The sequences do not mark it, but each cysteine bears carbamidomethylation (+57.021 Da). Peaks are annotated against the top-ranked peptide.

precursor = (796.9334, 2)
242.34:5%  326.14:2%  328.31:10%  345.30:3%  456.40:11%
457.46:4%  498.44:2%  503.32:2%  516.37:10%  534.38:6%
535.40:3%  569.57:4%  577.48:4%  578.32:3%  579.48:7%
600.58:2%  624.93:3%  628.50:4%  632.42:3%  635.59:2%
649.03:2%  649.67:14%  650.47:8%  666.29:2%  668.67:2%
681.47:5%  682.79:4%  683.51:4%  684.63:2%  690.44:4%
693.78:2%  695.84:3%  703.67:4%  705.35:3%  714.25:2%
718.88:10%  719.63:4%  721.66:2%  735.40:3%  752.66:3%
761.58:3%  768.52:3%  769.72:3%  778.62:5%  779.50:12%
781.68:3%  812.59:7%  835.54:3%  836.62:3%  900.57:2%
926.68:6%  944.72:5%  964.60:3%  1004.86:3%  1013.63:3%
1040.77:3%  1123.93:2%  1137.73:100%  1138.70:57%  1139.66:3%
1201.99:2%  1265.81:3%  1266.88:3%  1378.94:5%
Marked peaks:
649.67	y5
812.59	y6 +Y
1040.77	y8 +DL
1137.73	y9 +P
569.57	y9(2+)
1378.94	y11 +LQ
328.31	b3 +TIL
456.40	b4 +Q
668.67	b6 +PD
781.68	b7 +L
944.72	b8 +Y
534.38	y4-H2O
632.42	y5-NH3
926.68	b8-H2O
1266.88	b11-NH3
457.46	b4 iso1
1138.70	y9 iso1
Possible peptides:
* TILQPDLYPELYK - secure, 99%
Molecular formula: C76H117N15O22 | Mass error: +1.6 ppm | Explained intensity: 58% | Bond coverage: 7 of 12 | From protein: Myo-inositol-1-phosphate synthase (MXAN_0452, Q1DF51) | Protein positions: 303-315 | Organism: Myxococcus xanthus | Peptide ends: one end was not made by the enzyme

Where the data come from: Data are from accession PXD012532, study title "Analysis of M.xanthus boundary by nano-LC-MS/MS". Source species: Myxococcus xanthus DK 1622. Proteomics of Myxococcus xanthus colony boundaries formed between wild-type DK1622 and the incompatible immunity mutant ΔMXAN_0049 on agar plates. Cells from the boundary zone are compared with cells from non-boundary interaction zones (DK1622 against DK1622 and ΔMXAN_0049 against ΔMXAN_0049), with three biological replicates each. Sample conditions: strain: DK1622; material: colony cells from interaction zone; medium: CTT agar (1.5%); pairing: wild type with wild type (non-boundary); genotype: wild type. Protease for the digest: trypsin. Spectra were acquired by CID fragmentation; the instrument was LTQ Orbitrap Velos. The fragment scans are low resolution (about ±0.5 m/z).